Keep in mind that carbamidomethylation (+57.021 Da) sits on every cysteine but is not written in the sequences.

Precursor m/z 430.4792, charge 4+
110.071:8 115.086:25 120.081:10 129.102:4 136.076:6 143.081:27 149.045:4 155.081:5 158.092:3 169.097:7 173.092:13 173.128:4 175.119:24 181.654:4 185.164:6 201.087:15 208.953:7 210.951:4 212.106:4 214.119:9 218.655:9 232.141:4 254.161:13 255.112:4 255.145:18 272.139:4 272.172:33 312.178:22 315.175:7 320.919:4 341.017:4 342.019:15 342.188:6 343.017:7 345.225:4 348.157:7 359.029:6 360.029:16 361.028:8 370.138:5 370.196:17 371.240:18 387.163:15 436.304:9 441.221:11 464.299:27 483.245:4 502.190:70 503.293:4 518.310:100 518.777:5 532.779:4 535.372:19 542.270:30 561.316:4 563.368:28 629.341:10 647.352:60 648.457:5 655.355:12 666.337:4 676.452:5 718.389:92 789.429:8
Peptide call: DRDDPRPLVLTEHR (99%)
Elemental formula: C72H119N25O24; Theoretical neutral mass: 1717.8860 Da; Share of listed intensity explained: 29%; Bond coverage: 9 of 13; Taxon: Mycobacterium tuberculosis; Neutral mass: 1717.888 Da; Stretches of unproven order: D1-R2, P5-L8
Peaks accounted for: y1 (175.119) | y2 (312.178) | y3 (441.221) | y4 (542.270) | y5 (655.355) | b2 (272.139) | b3 (387.163) | b4 (502.190) | b8^2 (483.245) | b9^2 (532.779) | y1-17 (158.092) | b2-17 (255.112) | b3-17 (370.138) | internal PRPL (464.299) | internal PRPLV (563.368) | internal PRPLVL (676.452) | imm. H (110.071)
Likely co-fragmented peptide: AAAEFVPR/2 at m/z 430.74, with b2 (143.081) | b3 (214.119) | y2 (272.172) | y3 (371.240) | y4 (518.310) | y5 (647.352) | y6 (718.389) | y7 (789.429)

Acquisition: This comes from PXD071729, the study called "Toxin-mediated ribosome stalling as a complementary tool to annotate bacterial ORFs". The sample material stems from Mycobacterium tuberculosis H37Rv. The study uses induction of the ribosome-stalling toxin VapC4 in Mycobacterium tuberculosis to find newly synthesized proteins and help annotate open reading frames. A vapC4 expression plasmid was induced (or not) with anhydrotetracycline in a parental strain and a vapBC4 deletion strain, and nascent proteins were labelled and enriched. Enzyme used for proteolysis: trypsin. Instrument = Orbitrap Eclipse.